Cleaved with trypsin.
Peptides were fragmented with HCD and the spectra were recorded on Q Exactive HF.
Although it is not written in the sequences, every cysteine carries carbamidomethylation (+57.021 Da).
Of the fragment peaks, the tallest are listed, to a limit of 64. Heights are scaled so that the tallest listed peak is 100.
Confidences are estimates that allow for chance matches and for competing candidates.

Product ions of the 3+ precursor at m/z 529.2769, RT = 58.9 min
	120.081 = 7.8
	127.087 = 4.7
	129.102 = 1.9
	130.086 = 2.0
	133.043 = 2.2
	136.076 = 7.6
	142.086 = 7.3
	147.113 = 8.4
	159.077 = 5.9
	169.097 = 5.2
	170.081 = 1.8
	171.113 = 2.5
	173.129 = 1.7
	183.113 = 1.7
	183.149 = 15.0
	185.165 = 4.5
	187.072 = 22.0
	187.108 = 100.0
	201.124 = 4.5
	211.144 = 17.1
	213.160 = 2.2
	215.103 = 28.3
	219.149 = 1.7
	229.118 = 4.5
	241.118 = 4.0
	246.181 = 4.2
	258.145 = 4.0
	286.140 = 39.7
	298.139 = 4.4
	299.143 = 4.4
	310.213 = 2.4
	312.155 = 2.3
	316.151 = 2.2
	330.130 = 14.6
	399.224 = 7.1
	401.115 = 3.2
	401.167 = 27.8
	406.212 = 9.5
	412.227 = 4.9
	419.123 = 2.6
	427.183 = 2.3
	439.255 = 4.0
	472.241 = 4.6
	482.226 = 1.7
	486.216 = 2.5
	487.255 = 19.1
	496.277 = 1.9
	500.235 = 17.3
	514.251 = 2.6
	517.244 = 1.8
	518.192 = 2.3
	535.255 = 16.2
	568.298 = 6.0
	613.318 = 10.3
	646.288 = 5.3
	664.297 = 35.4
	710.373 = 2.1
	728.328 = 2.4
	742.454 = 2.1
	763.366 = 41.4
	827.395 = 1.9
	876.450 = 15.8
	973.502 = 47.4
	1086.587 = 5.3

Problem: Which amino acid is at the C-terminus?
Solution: K, that is, lysine.

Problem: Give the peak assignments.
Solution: 147.11 (y1 +K); 246.18 (y2 +V); 406.21 (y3 +C); 535.26 (y4 +E); 664.30 (y5 +E); 763.37 (y6 +V); 876.45 (y7 +L); 973.50 (y8 +P); 487.26 (y8²⁺); 1086.59 (y9 +L); 215.10 (b2 +DV); 330.13 (b3 +D); 401.17 (b4 +A); 500.24 (b5 +V); 613.32 (b6 +L); 710.37 (b7 +P); 129.10 (y1-H2O); 130.09 (y1-NH3); 517.24 (y4-H2O); 646.29 (y5-H2O); 482.23 (b5-H2O); 187.11 (a2); 472.24 (a5); 159.08 (internal DA-CO); 171.11 (internal AV); 183.15 (internal LP-CO); 185.17 (internal VL-CO); 187.07 (internal DA); 201.12 (internal VE-CO); 211.14 (internal LP); 213.16 (internal VL); 229.12 (internal VE); 286.14 (internal VDA); 310.21 (internal VLP); 399.22 (internal DAVL); 401.12 (internal EEC-H2O); 419.12 (internal EEC); 439.26 (internal PLVE); 518.19 (internal VEEC); 568.30 (internal PLVEE); 728.33 (internal PLVEEC); 133.04 (C(cam) immonium)

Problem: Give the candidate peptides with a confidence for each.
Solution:
1. DVDAVLPLVEECVK - confident, 99%

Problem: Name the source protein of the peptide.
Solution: Inorganic pyrophosphatase (ppa, P80507), residues 153 to 166.